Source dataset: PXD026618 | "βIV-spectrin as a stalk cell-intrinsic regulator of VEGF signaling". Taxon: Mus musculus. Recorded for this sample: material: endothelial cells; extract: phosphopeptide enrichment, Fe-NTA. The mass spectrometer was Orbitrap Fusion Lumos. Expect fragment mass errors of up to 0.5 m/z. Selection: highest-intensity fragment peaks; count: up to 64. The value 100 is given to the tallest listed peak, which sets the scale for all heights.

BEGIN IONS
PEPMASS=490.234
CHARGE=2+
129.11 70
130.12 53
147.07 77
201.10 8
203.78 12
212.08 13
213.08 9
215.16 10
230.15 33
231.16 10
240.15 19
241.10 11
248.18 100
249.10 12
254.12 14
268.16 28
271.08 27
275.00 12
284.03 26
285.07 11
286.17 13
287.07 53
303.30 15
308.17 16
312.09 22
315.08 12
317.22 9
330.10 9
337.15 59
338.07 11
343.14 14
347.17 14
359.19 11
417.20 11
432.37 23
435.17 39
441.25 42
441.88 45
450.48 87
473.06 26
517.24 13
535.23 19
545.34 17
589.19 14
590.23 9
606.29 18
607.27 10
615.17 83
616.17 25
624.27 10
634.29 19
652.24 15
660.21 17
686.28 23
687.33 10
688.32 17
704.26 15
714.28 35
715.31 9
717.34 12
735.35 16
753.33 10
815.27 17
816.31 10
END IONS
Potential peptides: {"QHVTLSS[+79.9663]K": 0.65, "QHVTLS[+79.9663]SK": 0.20, "QHVT[+79.9663]LSSK": 0.10}
The doubt is over which residue is modified.
Annotated peaks under the best match: 129.11 = y1-H2O+ | 147.07 = y1+ | 248.18 = b2-H2O+ | 337.15 = a3+ | 347.17 = b3-H2O+ | 441.25 = precursor-H3PO4++ | 517.24 = y5-H3PO4+ | 615.17 = y5+ | 616.17 = y5+ M+1 | 714.28 = y6+ | 715.31 = y6+ M+1 | 735.35 = b7-H3PO4+ | 753.33 = y7-H3PO4+ | 815.27 = b7-H2O+